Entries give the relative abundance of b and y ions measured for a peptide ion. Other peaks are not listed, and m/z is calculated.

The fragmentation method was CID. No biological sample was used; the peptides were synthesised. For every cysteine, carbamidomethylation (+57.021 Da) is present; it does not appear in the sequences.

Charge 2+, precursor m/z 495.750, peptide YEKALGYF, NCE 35
• 827.4298/90 y7
• 825.4141/999 b7
• 698.3872/959 y6
• 662.3508/150 b6
• 605.3293/380 b5
• 570.2922/40 y5
• 421.2082/110 b3
• 414.2185/160 y7(2+)
• 413.2107/260 b7(2+)
• 386.1711/130 y3
• 329.1496/250 y2
• 293.1132/380 b2
• 246.6263/20 b4(2+)
• 166.0863/609 y1

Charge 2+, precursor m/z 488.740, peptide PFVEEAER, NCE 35
• 879.4207/210 y7
• 802.3618/20 b7
• 732.3522/999 y6
• 673.3192/10 b6
• 633.2839/490 y5
• 602.2820/40 b5
• 504.2412/170 y4
• 473.2395/70 b4
• 440.2140/10 y7(2+)
• 375.1987/90 y3
• 344.1969/120 b3
• 304.1616/20 y2
• 245.1284/400 b2
• 175.1190/30 y1

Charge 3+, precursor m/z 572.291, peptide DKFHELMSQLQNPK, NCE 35
• 1229.5983/10 b10
• 1187.6089/10 y10
• 1116.5143/40 b9
• 1058.5663/30 y9
• 988.4557/60 b8
• 945.4822/210 y8
• 901.4236/250 b7
• 814.4418/799 y7
• 800.4193/40 y13(2+)
• 784.8799/50 b13(2+)
• 770.3832/240 b6
• 736.3536/609 b12(2+)
• 727.4097/559 y6
• 679.3321/270 b11(2+)
• 662.8375/140 y11(2+)
• 657.2991/170 b5
• 615.3028/519 b10(2+)
• 599.3511/999 y5
• 594.3081/60 y10(2+)
• 558.7607/370 b9(2+)
• 529.7868/210 y9(2+)
• 528.2565/370 b4
• 494.7315/260 b8(2+)
• 486.2671/809 y4
• 473.2448/120 y8(2+)
• 451.2155/420 b7(2+)
• 407.7245/180 y7(2+)
• 391.1976/50 b3
• 385.6952/320 b6(2+)
• 364.2085/40 y6(2+)
• 358.2085/230 y3
• 329.1532/110 b5(2+)
• 300.1792/50 y5(2+)
• 264.6319/20 b4(2+)
• 244.1292/180 b2
• 243.6372/30 y4(2+)

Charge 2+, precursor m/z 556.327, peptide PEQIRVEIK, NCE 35
• 1014.5942/50 y8
• 965.5414/460 b8
• 885.5516/180 y7
• 852.4574/999 b7
• 757.4930/80 y6
• 723.4148/80 b6
• 644.4090/170 y5
• 624.3464/80 b5
• 507.8008/80 y8(2+)
• 488.3079/40 y4
• 483.2744/120 b8(2+)
• 468.2453/30 b4
• 443.2794/150 y7(2+)
• 426.7323/190 b7(2+)
• 389.2395/20 y3
• 362.2110/40 b6(2+)
• 355.1612/70 b3
• 312.6768/20 b5(2+)
• 260.1969/320 y2
• 244.6576/30 y4(2+)
• 227.1026/70 b2

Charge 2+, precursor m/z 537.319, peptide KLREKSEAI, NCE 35
• 945.5364/30 y8
• 871.4996/50 b7
• 832.4523/40 y7
• 742.4570/20 b6
• 676.3512/20 y6
• 655.4250/140 b5
• 547.3086/20 y5
• 527.3300/180 b4
• 473.2718/120 y8(2+)
• 471.7720/999 b8(2+)
• 436.2534/330 b7(2+)
• 419.2137/50 y4
• 416.7298/20 y7(2+)
• 398.2874/30 b3
• 371.7321/10 b6(2+)
• 332.1816/10 y3
• 328.2161/20 b5(2+)
• 274.1579/60 y5(2+)
• 203.1390/40 y2

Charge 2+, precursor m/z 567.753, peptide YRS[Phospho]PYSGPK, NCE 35
• 988.3924/20 b8
• 891.3397/50 b7
• 834.3182/20 b6
• 815.3335/80 y7
• 747.2862/130 b5
• 648.3351/999 y6
• 584.2228/20 b4
• 551.2824/180 y5
• 494.6999/80 b8(2+)
• 487.1701/480 b3
• 486.2209/150 y8(2+)
• 446.1735/30 b7(2+)
• 417.6628/20 b6(2+)
• 408.1704/20 y7(2+)
• 388.2191/200 y4
• 324.6712/20 y6(2+)
• 320.1717/130 b2
• 301.1870/190 y3
• 244.1656/110 y2

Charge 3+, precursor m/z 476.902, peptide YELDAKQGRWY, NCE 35
• 709.3416/40 y5
• 633.3173/120 y10(2+)
• 624.3120/60 b10(2+)
• 581.2831/20 y4
• 568.7960/999 y9(2+)
• 521.2242/50 b4
• 512.2540/90 y8(2+)
• 454.7405/240 y7(2+)
• 419.2219/10 y6(2+)
• 406.1973/10 b3
• 293.1132/130 b2
• 182.0812/20 y1

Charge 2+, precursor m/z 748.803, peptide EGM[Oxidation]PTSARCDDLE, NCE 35
• 1349.5460/20 b12
• 1236.4619/130 b11
• 1163.4998/999 y10
• 1121.4351/60 b10
• 1066.4470/50 y9
• 1006.4081/20 b9
• 965.3993/509 y8
• 878.3672/230 y7
• 846.3774/70 b8
• 807.3301/340 y6
• 690.2763/50 b7
• 684.2819/70 y12(2+)
• 675.2767/939 b12(2+)
• 655.7712/160 y11(2+)
• 651.2290/80 y5
• 619.2392/80 b6
• 618.7346/140 b11(2+)
• 582.2535/450 y10(2+)
• 561.2211/10 b10(2+)
• 532.2072/30 b5
• 503.7077/40 b9(2+)
• 491.1984/10 y4
• 376.1714/20 y3
• 334.1067/150 b3
• 261.1445/80 y2

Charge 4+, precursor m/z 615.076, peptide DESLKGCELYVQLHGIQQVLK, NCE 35
• 1032.4667/62 b9
• 919.3826/187 b8
• 834.4776/125 y14(2+)
• 785.4880/125 y7
• 771.0632/187 b20(3+)
• 769.9563/437 y13(2+)
• 713.4142/999 y12(2+)
• 671.7032/125 y17(3+)
• 631.8826/500 y11(2+)
• 598.2686/187 b10(2+)
• 582.3484/250 y10(2+)
• 577.2786/125 b15(3+)
• 573.2878/125 b5
• 558.2715/125 b14(3+)
• 516.7369/125 b9(2+)
• 513.6400/125 y13(3+)
• 475.9453/187 y12(3+)
• 460.1949/62 b8(2+)
• 245.0768/250 b2

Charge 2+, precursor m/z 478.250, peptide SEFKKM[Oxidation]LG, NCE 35
• 767.3756/33 b6
• 739.4171/366 y6
• 620.3402/67 b5
• 592.3487/133 y5
• 464.2537/133 y4
• 440.7335/133 b7(2+)
• 434.7335/67 y7(2+)
• 384.1915/33 b6(2+)
• 370.2122/999 y6(2+)
• 364.1503/33 b3
• 336.1588/33 y3
• 217.0819/300 b2
• 189.1234/200 y2